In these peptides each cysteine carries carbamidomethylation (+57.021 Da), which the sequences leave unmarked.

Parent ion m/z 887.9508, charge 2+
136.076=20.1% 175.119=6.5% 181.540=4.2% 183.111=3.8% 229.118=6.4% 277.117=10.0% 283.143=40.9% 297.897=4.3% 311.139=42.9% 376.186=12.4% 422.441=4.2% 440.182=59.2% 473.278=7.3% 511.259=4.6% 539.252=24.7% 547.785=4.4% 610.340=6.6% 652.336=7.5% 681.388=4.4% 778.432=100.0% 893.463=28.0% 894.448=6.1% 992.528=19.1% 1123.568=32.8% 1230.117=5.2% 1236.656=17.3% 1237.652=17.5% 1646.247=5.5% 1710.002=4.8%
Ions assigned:
175.12,y1+ +R
473.28,y4+ +NAI
610.34,y5+ +H
681.39,y6+ +A
778.43,y7+ +P
893.46,y8+ +D
992.53,y9+ +V
1123.57,y10+ +M
1236.66,y11+ +I
311.14,b2+ +YF
440.18,b3+ +E
539.25,b4+ +V
652.34,b5+ +I
283.14,a2+
511.26,a4+
229.12,int(EV)
277.12,int(FE)
376.19,int(FEV)
136.08,Y immonium
1237.65,y11+ M+1
Candidate: YFEVIMVDPAHNAIR
Confidence: confident
Runners-up: nothing close
Calculated mass: 1773.8872 Da | Intensity explained: 92% | Bond coverage: 11 of 14 | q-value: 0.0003 | Neutral mass: 1773.887 Da

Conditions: Sample from Chlamydomonas reinhardtii. Proteins were cut into peptides with trypsin. Measured on Q Exactive.